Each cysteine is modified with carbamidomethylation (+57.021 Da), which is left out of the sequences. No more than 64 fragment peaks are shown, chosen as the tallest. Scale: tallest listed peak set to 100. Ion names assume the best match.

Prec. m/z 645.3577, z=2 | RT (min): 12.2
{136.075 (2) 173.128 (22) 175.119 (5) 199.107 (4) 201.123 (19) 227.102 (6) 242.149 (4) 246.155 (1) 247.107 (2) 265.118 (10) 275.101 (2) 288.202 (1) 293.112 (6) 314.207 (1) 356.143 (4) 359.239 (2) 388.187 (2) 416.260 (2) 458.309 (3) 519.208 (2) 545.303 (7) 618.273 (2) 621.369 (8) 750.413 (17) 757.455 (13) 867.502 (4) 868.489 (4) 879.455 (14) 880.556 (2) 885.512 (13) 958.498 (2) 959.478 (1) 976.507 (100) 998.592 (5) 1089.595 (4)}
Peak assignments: 175.119 [y1 +R]; 246.155 [y2 +A]; 359.239 [y3 +L]; 458.309 [y4 +V]; 621.369 [y5 +Y]; 750.413 [y6 +E]; 879.455 [y7 +E]; 976.507 [y8 +P]; 1089.595 [y9 +I]; 545.303 [y9(2+)]; 201.123 [b2 +SI]; 314.207 [b3 +I]; 958.498 [y8-H2O]; 959.478 [y8-NH3]; 173.128 [a2]; 199.107 [internal-PE-CO]; 227.102 [internal-PE]; 265.118 [internal-EY-CO]; 275.101 [internal-EY-H2O]; 293.112 [internal-EY]; 356.143 [internal-PEE]; 519.208 [internal-PEEY]; 618.273 [internal-PEEYV]; 136.075 [immonium Y]
Sequence: SIIPEEYVLAR (confidence 0.99)
Modified residues: none
Theoretical neutral mass: 1288.7027 Da
Cleavages seen: 9 of 10
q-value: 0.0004
Order not fixed by the main ion series: S1-I2

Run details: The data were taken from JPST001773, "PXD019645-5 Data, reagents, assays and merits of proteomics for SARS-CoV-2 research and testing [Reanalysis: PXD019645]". Peptides were produced with trypsin as the protease. Acquisition instrument: Orbitrap Fusion Lumos.